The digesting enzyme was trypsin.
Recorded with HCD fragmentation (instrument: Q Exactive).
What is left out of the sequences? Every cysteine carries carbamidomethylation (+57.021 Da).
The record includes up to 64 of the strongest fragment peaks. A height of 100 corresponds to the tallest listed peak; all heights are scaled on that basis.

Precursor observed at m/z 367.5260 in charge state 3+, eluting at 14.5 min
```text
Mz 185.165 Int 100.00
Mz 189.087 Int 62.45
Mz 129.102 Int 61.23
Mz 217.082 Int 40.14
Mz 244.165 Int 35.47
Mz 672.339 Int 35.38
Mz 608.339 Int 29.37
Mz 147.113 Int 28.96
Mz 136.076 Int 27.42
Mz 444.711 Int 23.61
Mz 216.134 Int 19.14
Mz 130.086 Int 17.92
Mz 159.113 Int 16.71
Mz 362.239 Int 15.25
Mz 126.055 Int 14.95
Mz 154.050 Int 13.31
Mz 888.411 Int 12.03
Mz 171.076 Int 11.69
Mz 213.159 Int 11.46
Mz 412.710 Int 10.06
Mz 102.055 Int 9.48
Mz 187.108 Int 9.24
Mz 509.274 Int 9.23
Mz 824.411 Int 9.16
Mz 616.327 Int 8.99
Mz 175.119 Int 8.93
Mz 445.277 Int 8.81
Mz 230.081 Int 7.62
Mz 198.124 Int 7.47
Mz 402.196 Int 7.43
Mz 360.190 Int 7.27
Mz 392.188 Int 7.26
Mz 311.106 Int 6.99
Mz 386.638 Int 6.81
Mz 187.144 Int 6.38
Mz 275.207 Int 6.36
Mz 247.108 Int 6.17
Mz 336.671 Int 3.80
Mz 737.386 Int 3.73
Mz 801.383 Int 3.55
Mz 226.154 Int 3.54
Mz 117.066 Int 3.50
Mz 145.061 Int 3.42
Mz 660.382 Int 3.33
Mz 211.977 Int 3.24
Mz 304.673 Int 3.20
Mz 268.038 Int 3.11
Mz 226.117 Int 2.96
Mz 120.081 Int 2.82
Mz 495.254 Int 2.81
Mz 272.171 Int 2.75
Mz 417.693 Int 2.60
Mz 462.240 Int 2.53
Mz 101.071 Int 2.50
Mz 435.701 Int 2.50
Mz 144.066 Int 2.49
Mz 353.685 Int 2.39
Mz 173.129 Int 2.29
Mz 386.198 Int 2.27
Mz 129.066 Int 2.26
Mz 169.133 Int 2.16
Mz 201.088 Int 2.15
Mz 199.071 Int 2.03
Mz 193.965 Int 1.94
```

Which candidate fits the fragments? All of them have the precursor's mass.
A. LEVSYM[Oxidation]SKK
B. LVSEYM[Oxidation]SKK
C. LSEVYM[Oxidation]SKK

Choose B, LVSEYM[Oxidation]SKK.

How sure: confident
Ion assignments:
| m/z | ion |
|---|---|
| 185.165 | a2+ |
| 129.102 | y1-H2O+ |
| 672.339 | y5+ |
| 608.339 | y5-CH4SO+ |
| 147.113 | y1+ |
| 136.076 | imm(Y) |
| 444.711 | y7++ |
| 130.086 | y1-NH3+ |
| 362.239 | y3+ |
| 888.411 | y7+ |
| 213.159 | b2+ |
| 412.710 | y7-CH4SO++ |
| 102.055 | imm(E) |
| 509.274 | y4+ |
| 824.411 | y7-CH4SO+ |
| 445.277 | y4-CH4SO+ |
| 392.188 | y6-H2O++ |
| 275.207 | y2+ |
| 336.671 | y5++ |
| 737.386 | y6-CH4SO+ |
| 801.383 | y6+ |
| 304.673 | y5-CH4SO++ |
| 435.701 | y7-H2O++ |